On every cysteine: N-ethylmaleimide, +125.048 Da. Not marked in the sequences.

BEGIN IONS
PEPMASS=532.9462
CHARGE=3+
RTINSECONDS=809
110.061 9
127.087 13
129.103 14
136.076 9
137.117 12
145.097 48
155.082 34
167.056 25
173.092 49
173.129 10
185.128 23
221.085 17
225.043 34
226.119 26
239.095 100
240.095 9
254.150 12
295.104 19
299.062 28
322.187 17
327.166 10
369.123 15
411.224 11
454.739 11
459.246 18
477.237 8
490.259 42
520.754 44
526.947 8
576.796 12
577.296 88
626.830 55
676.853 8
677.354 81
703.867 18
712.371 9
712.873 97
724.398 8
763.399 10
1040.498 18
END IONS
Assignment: ATATVLSNDEK[+8.0142]HHR[+10.0083] - very high
Modifications: a heavy SILAC label on K11 and a heavy SILAC label on R14 | Calculated mass: 1595.8135 Da | Precursor mass error: +2.1 ppm | Intensity explained: 61% | Bonds covered: 11 of 13 | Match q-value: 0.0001 | From protein: Carboxylic ester hydrolase (alpha-Est10, A0A0B4K6L1) | Organism: Drosophila melanogaster | Stretches of unproven order: N8-D9, E10-K11
Peak assignments: [(712.87, "y12(2+)"), (577.30, "y9(2+)"), (677.35, "y11(2+)"), (626.83, "y10(2+)"), (173.09, "b2"), (145.10, "a2"), (520.75, "y8(2+)"), (155.08, "b2-H2O"), (226.12, "b3-H2O"), (185.13, "y1"), (703.87, "y12-H2O(2+)"), (459.25, "y3"), (1040.50, "y8"), (322.19, "y2"), (327.17, "b4-H2O"), (763.40, "y13(2+)"), (477.24, "y7(2+)"), (526.95, "p-H2O(3+)"), (724.40, "y5")]

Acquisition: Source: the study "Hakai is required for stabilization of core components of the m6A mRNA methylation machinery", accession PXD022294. The sample originates from Drosophila melanogaster. Enzymatic digestion was performed using trypsin. Fragmentation by HCD; spectra measured on Q Exactive Plus.